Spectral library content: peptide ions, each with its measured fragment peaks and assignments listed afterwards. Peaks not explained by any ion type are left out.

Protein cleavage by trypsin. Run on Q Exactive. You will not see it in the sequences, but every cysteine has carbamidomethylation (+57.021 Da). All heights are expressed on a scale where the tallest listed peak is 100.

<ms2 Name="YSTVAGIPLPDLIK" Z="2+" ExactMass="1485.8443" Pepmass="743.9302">
<productMz>129.103 130.087 136.076 147.113 173.129 183.113 201.124 211.145 223.109 228.135 233.092 242.150 251.103 326.172 329.183 334.141 352.151 359.194 373.282 423.227 433.209 439.258 536.310 561.267 585.363 649.395 698.443 795.500 902.499 908.587 965.605 1036.644 1135.715</productMz>
<i>7 3 28 8 10 5 7 4 5 3 6 6 5 11 4 33 5 5 4 11 6 8 12 5 47 12 3 100 5 8 32 38 5</i>
<annotation>"y1-H2O" "y1-NH3" "immonium Y" "y1" "internal-TV-CO" "internal-TV-H2O" "internal-TV" "internal-IP" "a2" "internal-VAG" "b2-H2O" "internal-AGI" "b2" "internal-LPD" "internal-TVAG" "b3-H2O" "b3" "internal-STVA" "y3" "internal-PLPD" "b4-H2O" "internal-LPDL" "internal-PLPDL" "b6-H2O" "y5" "internal-PLPDLI" "y6" "y7" "b9" "y8" "y9" "y10" "y11"</annotation>
</ms2>
Confidence: almost certain